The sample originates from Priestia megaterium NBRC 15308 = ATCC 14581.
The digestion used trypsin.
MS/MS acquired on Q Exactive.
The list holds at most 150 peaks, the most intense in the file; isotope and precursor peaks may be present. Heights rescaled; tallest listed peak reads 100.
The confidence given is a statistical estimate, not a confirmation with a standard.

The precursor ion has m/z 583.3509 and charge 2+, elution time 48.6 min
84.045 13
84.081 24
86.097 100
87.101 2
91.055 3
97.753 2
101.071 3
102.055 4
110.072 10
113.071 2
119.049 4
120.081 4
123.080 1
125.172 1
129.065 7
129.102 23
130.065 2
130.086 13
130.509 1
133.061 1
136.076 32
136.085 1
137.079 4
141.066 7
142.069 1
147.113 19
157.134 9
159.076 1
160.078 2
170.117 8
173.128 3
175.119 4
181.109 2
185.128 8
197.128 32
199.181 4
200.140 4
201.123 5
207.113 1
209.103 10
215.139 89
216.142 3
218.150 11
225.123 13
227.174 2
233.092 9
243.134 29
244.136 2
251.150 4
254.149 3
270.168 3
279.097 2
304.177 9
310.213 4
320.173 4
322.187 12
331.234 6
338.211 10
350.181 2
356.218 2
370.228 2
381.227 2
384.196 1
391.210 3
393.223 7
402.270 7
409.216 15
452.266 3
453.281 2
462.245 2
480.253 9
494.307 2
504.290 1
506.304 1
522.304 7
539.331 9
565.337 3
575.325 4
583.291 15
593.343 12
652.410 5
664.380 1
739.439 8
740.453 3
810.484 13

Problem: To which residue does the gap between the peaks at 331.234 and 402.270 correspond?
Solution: Peak-to-peak difference 71.036; matches alanine (A), residue mass 71.037.

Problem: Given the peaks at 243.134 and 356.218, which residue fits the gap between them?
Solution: A residue mass of 113.084, that of leucine or isoleucine (L/I), matches the observed gap of 113.084.

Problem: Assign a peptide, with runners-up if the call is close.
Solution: ELLASIHAIAK, probability 99%

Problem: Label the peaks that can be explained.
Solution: y1+ = 147.113, y2+ = 218.150, y3+ = 331.234, y4+ = 402.270, y5+ = 539.331, y5++ = 270.168, y6+ = 652.410, y7+ = 739.439, y7++ = 370.228, y8+ = 810.484, b2+ = 243.134, b3+ = 356.218, y1-H2O+ = 129.102, y1-NH3+ = 130.086, y2-H2O+ = 200.140, y2-NH3+ = 201.123, y5-NH3+ = 522.304, y9-H2O++ = 453.281, b2-H2O+ = 225.123, b3-H2O+ = 338.211, a1+ = 102.055, a2+ = 215.139, AS-H2O internal = 141.066, LA-CO internal = 157.134, AS internal = 159.076, HA-CO internal = 181.109, LA internal = 185.128, LL-CO internal = 199.181, HA internal = 209.103, LL internal = 227.174, IH internal = 251.150, IHA internal = 322.187, HAIA internal = 393.223, ASIH internal = 409.216, Imm-E-H2O = 84.045, Imm-K-NH3 = 84.081, Imm-L/I = 86.097, Imm-H = 110.072, Imm-L/I iso1 = 87.101, AS-H2O internal iso1 = 142.069, a2+ iso1 = 216.142, b2+ iso1 = 244.136

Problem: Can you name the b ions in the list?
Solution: b2 and b3.

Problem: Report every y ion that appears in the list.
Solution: y1, y2, y3, y4, y5, y6, y7 and y8.

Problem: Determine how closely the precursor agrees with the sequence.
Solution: The calculated m/z is 583.3506, so the error is +0.5 ppm.

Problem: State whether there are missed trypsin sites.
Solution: None were missed.